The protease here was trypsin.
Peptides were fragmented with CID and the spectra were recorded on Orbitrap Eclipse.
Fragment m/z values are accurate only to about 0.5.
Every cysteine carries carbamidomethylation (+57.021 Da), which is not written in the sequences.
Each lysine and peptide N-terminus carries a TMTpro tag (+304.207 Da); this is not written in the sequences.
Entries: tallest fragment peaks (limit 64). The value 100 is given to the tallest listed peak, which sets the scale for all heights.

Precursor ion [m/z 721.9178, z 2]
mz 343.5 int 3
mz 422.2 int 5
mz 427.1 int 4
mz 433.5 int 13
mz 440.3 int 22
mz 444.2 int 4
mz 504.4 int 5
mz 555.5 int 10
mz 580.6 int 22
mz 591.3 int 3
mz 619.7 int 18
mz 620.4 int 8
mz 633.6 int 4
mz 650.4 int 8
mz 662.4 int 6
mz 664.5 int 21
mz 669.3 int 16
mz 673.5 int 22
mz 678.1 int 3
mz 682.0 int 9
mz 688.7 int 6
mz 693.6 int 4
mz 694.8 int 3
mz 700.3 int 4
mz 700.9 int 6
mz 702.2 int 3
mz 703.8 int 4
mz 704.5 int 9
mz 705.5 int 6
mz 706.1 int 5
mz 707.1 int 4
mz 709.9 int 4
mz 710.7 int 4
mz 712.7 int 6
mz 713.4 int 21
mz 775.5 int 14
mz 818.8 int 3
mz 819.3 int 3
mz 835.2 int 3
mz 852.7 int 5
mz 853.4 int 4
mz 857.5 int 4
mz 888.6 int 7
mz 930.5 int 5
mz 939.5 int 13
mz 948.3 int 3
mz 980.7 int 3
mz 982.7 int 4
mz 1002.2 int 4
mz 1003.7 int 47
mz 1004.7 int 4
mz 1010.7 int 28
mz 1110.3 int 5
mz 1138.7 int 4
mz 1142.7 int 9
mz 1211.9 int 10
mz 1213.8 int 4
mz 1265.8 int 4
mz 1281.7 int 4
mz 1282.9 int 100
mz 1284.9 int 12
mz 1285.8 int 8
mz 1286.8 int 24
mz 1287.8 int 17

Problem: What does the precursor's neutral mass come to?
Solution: Neutral mass: 1441.821 Da; formula: (m/z − 1.00728) × 2.

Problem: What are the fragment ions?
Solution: 440.3 y4; 555.5 y5 +D; 852.7 y8 +ALI; 939.5 y9 +S; 1010.7 y10 +A; 433.5 b1 +Q; 504.4 b2 +A; 591.3 b3 +S; 662.4 b4 +A; 775.5 b5 +L; 888.6 b6 +I; 1003.7 b7 +D; 580.6 b8²⁺ +R; 664.5 b10²⁺ +PA; 650.4 y6-H2O; 1142.7 b8-NH3; 1004.7 b7 13C

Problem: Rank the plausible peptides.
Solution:
#1 QASALIDRPAP (99%)

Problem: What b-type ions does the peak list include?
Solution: b1, b2, b3, b4, b5, b6, b7, b8 and b10.

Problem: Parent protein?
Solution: Band 4.1-like protein 1 (Epb41l1, Q9Z2H5), residues 405 to 415; it is shared, with other genes numbering 1.